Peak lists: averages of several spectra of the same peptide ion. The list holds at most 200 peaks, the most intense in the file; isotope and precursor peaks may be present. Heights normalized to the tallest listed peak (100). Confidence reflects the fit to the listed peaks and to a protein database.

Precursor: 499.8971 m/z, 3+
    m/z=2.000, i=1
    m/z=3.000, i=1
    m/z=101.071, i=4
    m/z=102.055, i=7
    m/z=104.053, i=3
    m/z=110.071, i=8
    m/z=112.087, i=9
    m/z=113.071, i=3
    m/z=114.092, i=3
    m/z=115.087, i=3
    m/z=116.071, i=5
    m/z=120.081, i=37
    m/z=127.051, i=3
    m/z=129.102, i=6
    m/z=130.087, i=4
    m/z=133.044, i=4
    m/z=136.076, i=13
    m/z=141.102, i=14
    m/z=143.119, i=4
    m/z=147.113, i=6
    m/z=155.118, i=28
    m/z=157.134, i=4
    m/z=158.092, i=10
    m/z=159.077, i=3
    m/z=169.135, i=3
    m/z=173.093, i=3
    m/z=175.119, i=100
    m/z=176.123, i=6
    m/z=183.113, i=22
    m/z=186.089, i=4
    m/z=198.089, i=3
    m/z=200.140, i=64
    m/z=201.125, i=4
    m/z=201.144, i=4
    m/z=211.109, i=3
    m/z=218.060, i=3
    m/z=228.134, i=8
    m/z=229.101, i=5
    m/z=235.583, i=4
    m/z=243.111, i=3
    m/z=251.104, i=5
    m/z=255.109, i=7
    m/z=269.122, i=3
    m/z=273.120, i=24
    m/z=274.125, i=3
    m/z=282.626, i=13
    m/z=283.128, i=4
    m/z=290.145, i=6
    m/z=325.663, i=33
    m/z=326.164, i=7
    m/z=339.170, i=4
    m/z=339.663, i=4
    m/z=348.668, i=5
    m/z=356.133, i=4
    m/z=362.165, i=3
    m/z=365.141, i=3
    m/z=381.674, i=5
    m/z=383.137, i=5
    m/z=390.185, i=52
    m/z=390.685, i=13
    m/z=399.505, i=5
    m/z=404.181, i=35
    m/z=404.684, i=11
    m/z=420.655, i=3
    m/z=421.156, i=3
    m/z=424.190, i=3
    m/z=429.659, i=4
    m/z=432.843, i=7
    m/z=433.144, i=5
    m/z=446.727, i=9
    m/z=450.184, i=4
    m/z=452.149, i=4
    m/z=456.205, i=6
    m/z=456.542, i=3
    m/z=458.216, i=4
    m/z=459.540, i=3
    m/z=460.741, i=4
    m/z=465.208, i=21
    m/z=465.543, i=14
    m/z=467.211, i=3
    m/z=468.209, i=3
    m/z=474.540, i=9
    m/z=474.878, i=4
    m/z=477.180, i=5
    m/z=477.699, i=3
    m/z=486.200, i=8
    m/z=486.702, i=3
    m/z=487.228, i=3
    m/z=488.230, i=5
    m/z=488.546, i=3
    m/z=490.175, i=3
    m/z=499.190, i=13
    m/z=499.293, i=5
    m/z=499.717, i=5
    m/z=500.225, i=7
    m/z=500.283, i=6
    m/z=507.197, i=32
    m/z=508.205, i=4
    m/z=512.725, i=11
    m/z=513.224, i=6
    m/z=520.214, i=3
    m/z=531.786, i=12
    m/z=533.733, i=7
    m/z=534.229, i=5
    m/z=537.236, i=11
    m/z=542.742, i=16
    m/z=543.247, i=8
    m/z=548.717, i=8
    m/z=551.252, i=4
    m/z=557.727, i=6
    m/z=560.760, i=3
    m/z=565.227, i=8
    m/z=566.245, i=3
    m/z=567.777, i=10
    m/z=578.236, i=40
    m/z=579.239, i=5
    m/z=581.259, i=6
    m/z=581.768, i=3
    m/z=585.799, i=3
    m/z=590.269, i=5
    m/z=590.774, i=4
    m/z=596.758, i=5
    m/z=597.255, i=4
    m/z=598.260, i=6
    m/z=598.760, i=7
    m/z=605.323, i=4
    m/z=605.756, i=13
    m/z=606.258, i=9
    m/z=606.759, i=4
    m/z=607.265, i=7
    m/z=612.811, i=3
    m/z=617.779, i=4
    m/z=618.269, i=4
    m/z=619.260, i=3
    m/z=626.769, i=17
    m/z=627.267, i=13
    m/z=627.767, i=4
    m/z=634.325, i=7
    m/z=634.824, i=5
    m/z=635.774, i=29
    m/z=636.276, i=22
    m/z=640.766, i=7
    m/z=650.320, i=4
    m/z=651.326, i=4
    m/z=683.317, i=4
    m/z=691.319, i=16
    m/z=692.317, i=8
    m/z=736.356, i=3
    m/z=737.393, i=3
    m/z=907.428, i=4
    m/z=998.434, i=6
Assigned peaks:
102.055,Imm-E
112.087,Imm-R-NH3
133.044,Imm-C(cam)
158.092,y1-NH3
175.119,y1
176.123,y1 13C
200.140,a2
201.144,a2 13C
211.109,b2-NH3
218.060,internal GC[Carbamidomethyl]
228.134,b2
273.120,y2-NH3
274.125,y2-NH3 13C
290.145,y2
420.655,y7-H2O++
421.156,y7-H2O++ 13C
424.190,y11+++
429.659,y7++
433.144,y3-NH3
450.184,y3
465.208,internal LE[Cation:K]LA
477.699,y8-NH3++
486.200,y8++
486.702,y8++ 13C
490.175,y4-NH3
507.197,y4
508.205,y4 13C
533.733,y9-H2O++
534.229,y9-H2O++ 13C
542.742,y9++
543.247,y9++ 13C
578.236,y5
579.239,y5 13C
598.260,y10-H2O++
598.760,y10-NH3++
626.769,y11-H2O++
627.267,y11-H2O++ 13C
627.767,y11-H2O++ 13C2
635.774,y11++
636.276,y11++ 13C
683.317,y12-H2O++
691.319,y6
692.317,y6 13C
Best candidate: NIGEILELAGC[Carbamidomethyl]DR with a potassium ion in place of a proton (+37.956 Da) (unlocalised)
Posterior probability: 99%
Protein match: Transaldolase B (talB, P0A870); Position in protein: 229-241

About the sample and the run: Source organism: Escherichia coli. Precursors were fragmented using HCD.